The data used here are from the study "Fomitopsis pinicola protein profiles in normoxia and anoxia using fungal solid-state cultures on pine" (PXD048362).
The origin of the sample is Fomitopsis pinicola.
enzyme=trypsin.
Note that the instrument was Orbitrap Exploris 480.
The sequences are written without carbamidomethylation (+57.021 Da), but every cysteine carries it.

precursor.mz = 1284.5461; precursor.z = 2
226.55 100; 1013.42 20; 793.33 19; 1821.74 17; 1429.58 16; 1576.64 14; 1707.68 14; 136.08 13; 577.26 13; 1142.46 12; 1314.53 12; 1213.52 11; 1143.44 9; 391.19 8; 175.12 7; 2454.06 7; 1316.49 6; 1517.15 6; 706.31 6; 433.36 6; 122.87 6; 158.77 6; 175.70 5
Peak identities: y1 +R 175.12; y3 +SE 391.19; y6 +EGE 706.31; y7 +S 793.33; y9 +GY 1013.42; y10 +E 1142.46; y12 +TA 1314.53; y13 +D 1429.58; y14 +F 1576.64; y15 +M 1707.68; y16 +N 1821.74; b5 577.26; imm Y 136.08
Leading candidate: VAYENGINMFDTAEGYSEGESER, probability 99%
Molecular formula: C108H158N28O43S
Theoretical neutral mass: 2567.0758 Da
Mass error: +0.7 ppm
Matched intensity: 52%
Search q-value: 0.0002